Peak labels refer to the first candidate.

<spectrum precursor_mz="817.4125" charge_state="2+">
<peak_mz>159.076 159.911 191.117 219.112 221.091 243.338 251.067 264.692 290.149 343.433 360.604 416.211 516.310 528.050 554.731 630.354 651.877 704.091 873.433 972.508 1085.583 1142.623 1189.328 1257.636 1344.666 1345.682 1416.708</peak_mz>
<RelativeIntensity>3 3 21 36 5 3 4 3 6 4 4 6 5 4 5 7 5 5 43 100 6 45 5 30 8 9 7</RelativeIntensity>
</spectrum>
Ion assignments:
ion	m/z
y4	516.310
y5	630.354
y7	873.433
y8	972.508
y9	1085.583
y10	1142.623
y11	1257.636
y12	1344.666
b2	219.112
b3	290.149
a2	191.117
int AS	159.076
Interpretation: FAASDGIVNENLVER 0.99
Modifications: none; Calculated monoisotopic mass: 1632.8107 Da; Precursor error: -0.2 ppm; Intensity explained: 81%; Backbone bonds with an ion: 9 of 14; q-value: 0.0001; Order not fixed by the main ion series: F1-A2, N9-E10, L12-R15

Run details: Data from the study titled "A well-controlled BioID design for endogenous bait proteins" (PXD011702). The sample was prepared from Homo sapiens. Conditions of this sample: strain: HCT116; material: cells; treatment: doxorubicin and biotin; dose: doxorubicin 1 µM; biotin 50 µM; time: 24 h; medium: McCoy's 5A with dialyzed FBS; extract: streptavidin enrichment of biotinylated proteins. Peptides were generated by digestion with trypsin. Which instrument? Q Exactive. Multiply charged fragments may be listed at their singly charged m/z, since the data were charge-deconvoluted.